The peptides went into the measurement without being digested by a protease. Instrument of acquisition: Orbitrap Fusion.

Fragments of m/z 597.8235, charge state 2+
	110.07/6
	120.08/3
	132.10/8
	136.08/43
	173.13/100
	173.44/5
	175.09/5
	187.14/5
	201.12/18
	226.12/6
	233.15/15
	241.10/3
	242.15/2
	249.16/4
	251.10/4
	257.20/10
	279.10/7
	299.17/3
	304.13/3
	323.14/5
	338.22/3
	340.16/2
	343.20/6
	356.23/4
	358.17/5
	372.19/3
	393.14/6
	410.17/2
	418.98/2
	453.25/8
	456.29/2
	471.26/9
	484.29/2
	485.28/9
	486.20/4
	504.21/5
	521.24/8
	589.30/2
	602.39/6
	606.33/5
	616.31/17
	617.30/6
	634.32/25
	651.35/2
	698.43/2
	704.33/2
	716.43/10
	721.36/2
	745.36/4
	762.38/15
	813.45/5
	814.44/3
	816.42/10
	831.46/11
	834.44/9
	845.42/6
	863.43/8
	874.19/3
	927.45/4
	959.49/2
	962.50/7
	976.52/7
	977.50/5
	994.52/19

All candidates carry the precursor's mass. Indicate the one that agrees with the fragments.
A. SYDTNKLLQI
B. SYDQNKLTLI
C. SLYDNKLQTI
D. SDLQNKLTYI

C, peptide SLYDNKLQTI.

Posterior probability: 99%
Identified fragments: {"y_1": 132.10, "Y immonium": 136.08, "a_2": 173.13, "b_2": 201.12, "y_2": 233.15, "int LQ": 242.15, "int YD-CO": 251.10, "int YD": 279.10, "y_3-H2O": 343.20, "int NKL": 356.23, "int DNK": 358.17, "int YDN": 393.14, "y_4-H2O": 456.29, "int DNKL": 471.26, "int NKLQ": 484.29, "int YDNK": 521.24, "y_5": 602.39, "y_6-H2O": 698.43, "b_6-NH3": 704.33, "y_6": 716.43, "b_6": 721.36, "y_7-H2O": 813.45, "y_7-NH3": 814.44, "b_7-H2O": 816.42, "y_7": 831.46, "b_7": 834.44, "b_8": 962.50, "y_8-H2O": 976.52, "y_8-NH3": 977.50, "y_8": 994.52}